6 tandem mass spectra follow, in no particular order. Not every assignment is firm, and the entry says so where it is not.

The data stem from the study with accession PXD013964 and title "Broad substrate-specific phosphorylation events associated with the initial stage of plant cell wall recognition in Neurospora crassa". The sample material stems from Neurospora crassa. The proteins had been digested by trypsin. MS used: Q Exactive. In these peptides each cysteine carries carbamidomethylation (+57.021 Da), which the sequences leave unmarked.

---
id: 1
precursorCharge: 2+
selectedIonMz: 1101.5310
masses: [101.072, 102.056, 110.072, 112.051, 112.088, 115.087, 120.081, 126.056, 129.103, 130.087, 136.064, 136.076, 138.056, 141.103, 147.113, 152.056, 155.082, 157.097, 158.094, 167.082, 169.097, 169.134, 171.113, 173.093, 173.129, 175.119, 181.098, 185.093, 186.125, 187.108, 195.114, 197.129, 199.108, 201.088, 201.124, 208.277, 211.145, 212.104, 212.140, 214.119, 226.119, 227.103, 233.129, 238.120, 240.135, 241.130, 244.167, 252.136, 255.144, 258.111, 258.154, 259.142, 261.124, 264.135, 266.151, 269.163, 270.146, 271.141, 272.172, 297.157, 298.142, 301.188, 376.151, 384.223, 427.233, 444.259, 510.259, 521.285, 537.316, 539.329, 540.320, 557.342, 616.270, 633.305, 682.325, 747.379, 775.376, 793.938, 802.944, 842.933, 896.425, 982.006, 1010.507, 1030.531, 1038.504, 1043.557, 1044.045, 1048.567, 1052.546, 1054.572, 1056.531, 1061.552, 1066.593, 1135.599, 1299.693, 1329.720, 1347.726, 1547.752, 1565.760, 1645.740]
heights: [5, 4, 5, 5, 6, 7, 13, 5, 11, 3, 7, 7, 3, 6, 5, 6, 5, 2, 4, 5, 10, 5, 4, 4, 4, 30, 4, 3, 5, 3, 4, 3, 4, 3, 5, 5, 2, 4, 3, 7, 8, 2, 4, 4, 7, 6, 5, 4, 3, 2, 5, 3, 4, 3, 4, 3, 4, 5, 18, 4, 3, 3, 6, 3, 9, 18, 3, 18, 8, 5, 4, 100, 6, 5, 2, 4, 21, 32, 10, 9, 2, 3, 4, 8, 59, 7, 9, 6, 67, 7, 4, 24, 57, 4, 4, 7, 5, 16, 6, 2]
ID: AAPYDTRPPS[+79.9663]PPTVDIPATR (probable, 90%)
Modifications: phosphorylation on S10
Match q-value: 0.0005
From protein: Tyrosine specific protein phosphatases domain-containing protein (NCU06330, Q7SAA1)
Species: Neurospora crassa
Assigned peaks: 112.088 immonium R-NH3; 115.087 a2; 136.076 immonium Y; 141.103 int(AP-CO); 155.082 int(AT-H2O); 158.094 y1-NH3; 169.097 int(AP); 171.113 int(PT-CO); 173.093 int(AT); 173.129 int(TV-CO); 175.119 y1; 181.098 int(PT-H2O); 195.114 int(PP); 199.108 int(PT); 201.124 int(TV); 211.145 int(IP); 212.140 a3; 233.129 int(PY-CO); 240.135 b3; 252.136 int(PAT-H2O); 258.154 y2-H2O; 259.142 y2-NH3; 261.124 int(PY); 270.146 int(PAT); 376.151 int(PYD); 427.233 y4-NH3; 444.259 y4; 510.259 int(PPTVD); 539.329 y5-H2O; 540.320 y5-NH3; 557.342 y5; 633.305 int(PYDTR); 747.379 a7; 775.376 b7; 793.938 y15-H3PO4++; 842.933 y15++; 1038.504 b10-H3PO4; 1052.546 parent-H3PO4++; 1066.593 y10; 1329.720 y13-H3PO4; 1547.752 b15-H3PO4; 1645.740 b15

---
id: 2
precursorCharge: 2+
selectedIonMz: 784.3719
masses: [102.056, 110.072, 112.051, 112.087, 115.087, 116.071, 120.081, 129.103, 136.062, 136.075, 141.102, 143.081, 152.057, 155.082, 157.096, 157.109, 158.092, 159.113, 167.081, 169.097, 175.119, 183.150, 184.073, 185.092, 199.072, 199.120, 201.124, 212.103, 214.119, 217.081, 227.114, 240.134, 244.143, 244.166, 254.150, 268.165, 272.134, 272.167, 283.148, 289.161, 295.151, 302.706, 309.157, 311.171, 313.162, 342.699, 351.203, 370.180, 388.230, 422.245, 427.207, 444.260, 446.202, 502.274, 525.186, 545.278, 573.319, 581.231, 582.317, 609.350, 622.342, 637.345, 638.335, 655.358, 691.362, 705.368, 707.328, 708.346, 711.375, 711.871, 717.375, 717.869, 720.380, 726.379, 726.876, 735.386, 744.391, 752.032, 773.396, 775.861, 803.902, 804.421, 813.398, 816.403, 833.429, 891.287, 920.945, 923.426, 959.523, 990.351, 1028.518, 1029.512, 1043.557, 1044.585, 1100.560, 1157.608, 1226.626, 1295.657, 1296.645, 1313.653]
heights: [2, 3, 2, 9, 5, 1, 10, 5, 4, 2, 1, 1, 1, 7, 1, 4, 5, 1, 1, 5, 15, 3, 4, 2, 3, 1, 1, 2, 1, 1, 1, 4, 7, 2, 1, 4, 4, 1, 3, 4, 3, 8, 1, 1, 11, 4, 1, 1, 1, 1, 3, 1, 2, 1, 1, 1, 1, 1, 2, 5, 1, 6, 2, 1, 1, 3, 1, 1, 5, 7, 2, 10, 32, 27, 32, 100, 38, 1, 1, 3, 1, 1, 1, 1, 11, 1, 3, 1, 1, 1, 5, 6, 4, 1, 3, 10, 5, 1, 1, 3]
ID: RSS[+79.9663]GGPLPSFNVGGR (secure, 98%)
Modifications: phosphorylation on S3
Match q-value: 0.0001
From protein: Na/H antiporter (NCU01724, Q1K4T7)
Species: Neurospora crassa
Assigned peaks: 112.087 immonium R-NH3; 120.081 immonium F; 129.103 int(VG-CO); 155.082 int(GP); 157.096 int(VG); 157.109 y1-H2O; 158.092 y1-NH3; 167.081 int(PS-H2O); 175.119 y1; 185.092 int(PS); 212.103 int(GGP); 214.119 int(NV); 227.114 b2-NH3; 244.143 b2; 268.165 int(GPL); 272.134 y3-NH3; 289.161 y3; 313.162 b3-H3PO4; 370.180 b4-H3PO4; 388.230 y4; 427.207 b5-H3PO4; 446.202 int(PSFN); 502.274 y5; 525.186 b5; 637.345 b7-H3PO4; 735.386 parent-H3PO4++; 775.861 parent-NH3++; 816.403 y8-NH3; 833.429 y8; 1043.557 y10; 1157.608 y12; 1226.626 y13-H3PO4; 1295.657 b14-H3PO4; 1313.653 y14-H3PO4

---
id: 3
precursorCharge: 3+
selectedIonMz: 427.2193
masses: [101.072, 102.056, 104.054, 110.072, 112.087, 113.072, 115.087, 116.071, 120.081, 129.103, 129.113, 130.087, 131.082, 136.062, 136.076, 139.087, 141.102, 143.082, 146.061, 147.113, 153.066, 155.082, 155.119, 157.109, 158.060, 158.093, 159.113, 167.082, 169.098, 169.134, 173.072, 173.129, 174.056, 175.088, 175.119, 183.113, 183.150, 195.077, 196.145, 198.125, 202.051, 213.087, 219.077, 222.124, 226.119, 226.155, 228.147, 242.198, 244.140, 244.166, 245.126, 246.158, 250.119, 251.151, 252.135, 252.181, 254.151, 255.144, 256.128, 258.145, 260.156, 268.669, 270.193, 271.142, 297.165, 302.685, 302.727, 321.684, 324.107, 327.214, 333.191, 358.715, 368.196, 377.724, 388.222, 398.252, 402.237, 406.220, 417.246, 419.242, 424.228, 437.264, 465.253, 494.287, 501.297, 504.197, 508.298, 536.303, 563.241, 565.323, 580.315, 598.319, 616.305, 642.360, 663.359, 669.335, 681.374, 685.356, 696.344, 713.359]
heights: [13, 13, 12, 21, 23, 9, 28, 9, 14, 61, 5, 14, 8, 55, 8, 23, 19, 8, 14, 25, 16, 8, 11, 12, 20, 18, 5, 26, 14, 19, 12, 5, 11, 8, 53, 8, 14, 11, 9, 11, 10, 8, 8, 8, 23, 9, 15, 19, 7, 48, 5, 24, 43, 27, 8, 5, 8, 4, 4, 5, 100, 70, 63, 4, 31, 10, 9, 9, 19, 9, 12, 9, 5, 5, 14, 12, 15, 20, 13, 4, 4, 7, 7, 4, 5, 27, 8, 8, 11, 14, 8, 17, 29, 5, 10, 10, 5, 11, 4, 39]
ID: ARVPS[+79.9663]STVSAPK (uncertain, 40%); else ARVPSS[+79.9663]TVSAPK (outside chance, 30%); else ARVPSST[+79.9663]VSAPK (outside chance, 15%)
From protein: Mucin-7 (NCU02952, Q7SHF2)
Species: Neurospora crassa
Assigned peaks under the best match: 112.087 immonium R-NH3; 129.103 y1-H2O; 129.113 immonium R; 130.087 y1-NH3; 147.113 y1; 226.155 y2-H2O; 228.147 b2; 244.166 y2; 251.151 y5++; 327.214 b3; 402.237 y4; 501.297 y5; 580.315 b6-H3PO4; 681.374 b7-H3PO4

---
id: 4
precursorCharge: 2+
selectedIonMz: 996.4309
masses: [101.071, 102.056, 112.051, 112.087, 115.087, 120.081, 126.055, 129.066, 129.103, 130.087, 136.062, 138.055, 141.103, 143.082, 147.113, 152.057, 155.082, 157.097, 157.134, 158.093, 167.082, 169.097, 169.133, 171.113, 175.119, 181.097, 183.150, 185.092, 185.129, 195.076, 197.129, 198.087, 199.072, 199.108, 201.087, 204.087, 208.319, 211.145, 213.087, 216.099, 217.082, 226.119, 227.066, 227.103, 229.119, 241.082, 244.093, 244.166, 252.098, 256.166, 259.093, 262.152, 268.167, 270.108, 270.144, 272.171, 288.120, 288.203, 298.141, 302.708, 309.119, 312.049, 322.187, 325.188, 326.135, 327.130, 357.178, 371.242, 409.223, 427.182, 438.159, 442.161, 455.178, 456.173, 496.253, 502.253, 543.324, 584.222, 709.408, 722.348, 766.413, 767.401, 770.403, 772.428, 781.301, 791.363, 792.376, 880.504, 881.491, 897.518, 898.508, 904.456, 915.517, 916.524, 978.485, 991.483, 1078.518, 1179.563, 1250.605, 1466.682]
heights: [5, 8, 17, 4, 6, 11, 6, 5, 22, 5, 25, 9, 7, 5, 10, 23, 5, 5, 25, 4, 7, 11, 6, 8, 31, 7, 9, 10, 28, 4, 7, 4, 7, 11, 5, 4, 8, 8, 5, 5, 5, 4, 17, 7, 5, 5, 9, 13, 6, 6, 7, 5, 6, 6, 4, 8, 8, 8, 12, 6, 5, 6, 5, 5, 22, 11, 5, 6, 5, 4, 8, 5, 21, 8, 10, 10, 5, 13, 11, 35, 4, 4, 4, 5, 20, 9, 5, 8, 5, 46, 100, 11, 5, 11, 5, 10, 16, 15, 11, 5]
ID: ALAGDSEATSSLS[+79.9663]PESSFR (secure, 98%)
Modifications: phosphorylation on S13
From protein: Involucrin repeat protein (NCU02793, V5IRA6)
Species: Neurospora crassa
Assigned peaks: 102.056 immonium E; 112.087 immonium R-NH3; 120.081 immonium F; 157.134 a2; 158.093 y1-NH3; 175.119 y1; 185.129 b2; 244.093 int(AGD); 256.166 b3; 270.108 int(SEA-H2O); 288.120 int(SEA); 322.187 y2; 357.178 int(LAGD); 409.223 y3; 496.253 y4; 722.348 y6; 791.363 y7-H3PO4; 904.456 y8-H3PO4; 991.483 y9-H3PO4; 1078.518 y10-H3PO4; 1179.563 y11-H3PO4; 1250.605 y12-H3PO4; 1466.682 y14-H3PO4

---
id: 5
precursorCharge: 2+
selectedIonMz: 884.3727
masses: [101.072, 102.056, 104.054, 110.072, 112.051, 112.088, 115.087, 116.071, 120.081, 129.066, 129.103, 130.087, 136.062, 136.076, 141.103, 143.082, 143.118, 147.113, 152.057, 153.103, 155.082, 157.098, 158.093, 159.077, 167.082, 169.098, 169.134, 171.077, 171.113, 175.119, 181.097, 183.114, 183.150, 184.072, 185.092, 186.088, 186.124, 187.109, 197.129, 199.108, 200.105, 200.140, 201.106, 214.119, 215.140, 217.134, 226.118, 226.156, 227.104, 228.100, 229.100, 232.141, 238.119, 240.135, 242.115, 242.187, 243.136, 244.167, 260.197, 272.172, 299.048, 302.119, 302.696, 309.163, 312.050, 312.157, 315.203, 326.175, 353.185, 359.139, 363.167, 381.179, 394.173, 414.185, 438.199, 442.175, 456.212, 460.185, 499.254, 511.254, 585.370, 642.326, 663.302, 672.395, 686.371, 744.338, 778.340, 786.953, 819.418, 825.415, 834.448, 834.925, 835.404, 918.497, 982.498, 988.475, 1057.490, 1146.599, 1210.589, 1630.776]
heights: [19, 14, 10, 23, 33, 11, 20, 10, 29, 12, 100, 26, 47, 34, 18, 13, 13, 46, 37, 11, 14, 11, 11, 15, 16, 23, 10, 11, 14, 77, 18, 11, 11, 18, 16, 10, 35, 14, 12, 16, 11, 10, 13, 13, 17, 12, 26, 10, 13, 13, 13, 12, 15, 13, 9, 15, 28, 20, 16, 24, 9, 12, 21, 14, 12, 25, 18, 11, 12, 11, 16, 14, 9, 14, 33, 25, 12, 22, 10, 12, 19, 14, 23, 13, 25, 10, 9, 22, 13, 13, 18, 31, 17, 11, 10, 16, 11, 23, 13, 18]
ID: S[+79.9663]MTGTPMYM[+15.9949]SPEVIK (uncertain, 50%); else SMTGT[+79.9663]PMYM[+15.9949]SPEVIK (outside chance, 30%); else SMT[+79.9663]GTPMYM[+15.9949]SPEVIK (outside chance, 5%)
From protein: MAP kinase kinase kinase (os-4, Q1K904)
Species: Neurospora crassa
Assigned peaks under the best match: 102.056 immonium E; 104.054 immonium M; 129.103 y1-H2O; 130.087 y1-NH3; 136.076 immonium Y; 147.113 y1; 242.187 y2-H2O; 260.197 y2; 299.048 b2; 302.119 b3-H3PO4; 359.139 b4-H3PO4; 460.185 b5-H3PO4; 585.370 y5; 672.395 y6; 819.418 y7; 918.497 y8-CH4SO; 982.498 y8; 1210.589 y10

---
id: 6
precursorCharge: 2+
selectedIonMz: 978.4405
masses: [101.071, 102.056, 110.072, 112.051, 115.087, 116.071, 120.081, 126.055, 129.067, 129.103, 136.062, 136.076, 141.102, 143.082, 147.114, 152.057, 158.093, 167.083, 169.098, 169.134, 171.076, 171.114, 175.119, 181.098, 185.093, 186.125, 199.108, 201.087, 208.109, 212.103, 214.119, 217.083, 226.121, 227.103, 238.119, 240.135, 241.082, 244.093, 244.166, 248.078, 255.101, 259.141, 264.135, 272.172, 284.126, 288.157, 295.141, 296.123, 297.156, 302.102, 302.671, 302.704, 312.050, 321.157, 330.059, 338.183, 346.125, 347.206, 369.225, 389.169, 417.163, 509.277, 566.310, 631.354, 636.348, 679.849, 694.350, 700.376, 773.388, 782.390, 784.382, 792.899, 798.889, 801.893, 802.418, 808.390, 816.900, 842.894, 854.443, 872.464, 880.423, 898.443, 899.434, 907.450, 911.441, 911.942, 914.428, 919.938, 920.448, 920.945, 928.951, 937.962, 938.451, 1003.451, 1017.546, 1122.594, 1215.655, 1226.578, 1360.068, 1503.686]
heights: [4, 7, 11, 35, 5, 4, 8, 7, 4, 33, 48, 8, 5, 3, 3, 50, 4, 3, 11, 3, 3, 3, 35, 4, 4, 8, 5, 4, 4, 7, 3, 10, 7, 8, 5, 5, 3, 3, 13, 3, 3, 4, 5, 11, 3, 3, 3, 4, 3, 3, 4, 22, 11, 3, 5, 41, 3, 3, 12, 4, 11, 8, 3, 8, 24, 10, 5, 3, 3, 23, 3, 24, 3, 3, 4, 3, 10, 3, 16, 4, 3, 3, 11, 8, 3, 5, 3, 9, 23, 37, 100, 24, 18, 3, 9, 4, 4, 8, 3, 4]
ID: QPS[+79.9663]PGPGPGPGSGPRPDYR (uncertain, 55%); else QPSPGPGPGPGS[+79.9663]GPRPDYR (outside chance, 35%)
From protein: Chitin synthase regulator 3 (NCU02351, V5IML5)
Species: Neurospora crassa
Assigned peaks under the best match: 101.071 a1; 136.076 immonium Y; 158.093 y1-NH3; 175.119 y1; 208.109 b2-H2O; 226.121 b2; 295.141 b3-H3PO4; 321.157 y2-NH3; 338.183 y2; 773.388 y16-H2O++; 782.390 y16++; 816.900 y17-H3PO4++; 911.441 b11-H3PO4; 914.428 y18++; 1503.686 b16